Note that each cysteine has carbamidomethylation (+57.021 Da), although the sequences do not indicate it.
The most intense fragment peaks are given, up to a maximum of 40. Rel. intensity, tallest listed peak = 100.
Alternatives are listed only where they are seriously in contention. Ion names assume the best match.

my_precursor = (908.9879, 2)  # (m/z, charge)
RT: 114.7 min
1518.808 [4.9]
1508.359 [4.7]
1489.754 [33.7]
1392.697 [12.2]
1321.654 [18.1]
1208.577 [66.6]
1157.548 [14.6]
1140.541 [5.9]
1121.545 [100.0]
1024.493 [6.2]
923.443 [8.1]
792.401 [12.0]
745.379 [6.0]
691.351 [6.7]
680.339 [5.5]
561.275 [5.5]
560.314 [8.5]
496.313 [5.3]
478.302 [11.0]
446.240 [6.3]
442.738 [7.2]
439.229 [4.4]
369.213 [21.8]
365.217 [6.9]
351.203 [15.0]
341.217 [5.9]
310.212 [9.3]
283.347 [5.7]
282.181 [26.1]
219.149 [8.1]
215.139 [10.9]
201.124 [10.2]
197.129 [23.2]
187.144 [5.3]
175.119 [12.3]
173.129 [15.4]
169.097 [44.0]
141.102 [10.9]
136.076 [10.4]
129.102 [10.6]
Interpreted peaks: 141.102 = int(PA-CO); 169.097 = int(PA); 173.129 = int(LS-CO); 175.119 = y_1; 187.144 = a_2; 197.129 = b_2-H2O; 201.124 = int(LS); 215.139 = b_2; 282.181 = int(LPA); 310.212 = b_3-H2O; 369.213 = int(PALS); 478.302 = b_5-H2O; 496.313 = b_5; 560.314 = y_5; 561.275 = y_10++; 691.351 = y_6; 745.379 = y_14++; 792.401 = y_7; 923.443 = y_8; 1024.493 = y_9; 1121.545 = y_10; 1208.577 = y_11; 1321.654 = y_12; 1392.697 = y_13; 1489.754 = y_14
Ranked matches:
#1 ITLPALSPTMTMGTVQR (confidence 99%)
Modified residues: none
Chemical formula: C78H137N21O24S2
Calculated monoisotopic mass: 1815.9587 Da
Bond coverage: 12 of 16
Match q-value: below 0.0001
From protein: Acetyltransferase component of pyruvate dehydrogenase complex (dlat, A0A8P4KE63)
Species: Dicentrarchus labrax

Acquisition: The sample was sourced from Dicentrarchus labrax. European seabass juveniles were fed plant-based diets with four dietary methionine levels (0.77%, 1%, 1.36% and 1.66% w/w; 1% is the reference diet) for 85 days in triplicate tanks. Liver proteomes of three fish per tank (nine per diet) were compared by label-free shotgun proteomics to assess the hepatic response to methionine supplementation. Sample details: material: liver; time: 85 days of feeding. Protein cleavage by trypsin. The instrument used was Q Exactive.